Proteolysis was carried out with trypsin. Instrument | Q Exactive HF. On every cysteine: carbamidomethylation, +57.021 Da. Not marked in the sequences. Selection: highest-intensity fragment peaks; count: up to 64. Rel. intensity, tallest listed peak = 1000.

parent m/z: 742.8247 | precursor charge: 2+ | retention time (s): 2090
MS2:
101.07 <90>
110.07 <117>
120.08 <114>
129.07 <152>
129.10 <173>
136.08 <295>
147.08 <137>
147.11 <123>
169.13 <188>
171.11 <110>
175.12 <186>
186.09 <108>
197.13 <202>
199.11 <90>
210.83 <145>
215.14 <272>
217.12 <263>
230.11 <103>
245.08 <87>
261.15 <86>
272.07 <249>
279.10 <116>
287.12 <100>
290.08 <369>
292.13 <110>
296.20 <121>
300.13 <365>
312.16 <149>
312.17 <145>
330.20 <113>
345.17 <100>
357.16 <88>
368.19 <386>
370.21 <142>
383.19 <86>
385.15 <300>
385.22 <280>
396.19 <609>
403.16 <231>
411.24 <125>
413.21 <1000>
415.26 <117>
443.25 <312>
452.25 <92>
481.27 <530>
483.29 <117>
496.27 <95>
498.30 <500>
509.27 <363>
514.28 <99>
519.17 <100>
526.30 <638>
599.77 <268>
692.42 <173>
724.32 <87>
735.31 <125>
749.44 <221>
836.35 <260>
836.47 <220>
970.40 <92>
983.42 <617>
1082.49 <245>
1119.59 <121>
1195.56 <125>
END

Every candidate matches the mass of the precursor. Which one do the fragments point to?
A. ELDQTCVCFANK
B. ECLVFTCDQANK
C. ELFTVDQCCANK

B, sequence ECLVFTCDQANK. Matches (b and y ions) = 2 for A, 9 for B and 2 for C.

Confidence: high, 90%
Peak assignments:
y1 +K	147.11
y2 +N	261.15
y6	735.31
y7 +T	836.35
y8 +F	983.42
y9 +V	1082.49
y10 +L	1195.56
b2 +EC	290.08
b3 +L	403.16
y1-18	129.10
b2-18	272.07
b3-18	385.15
imm. Q	101.07
imm. F	120.08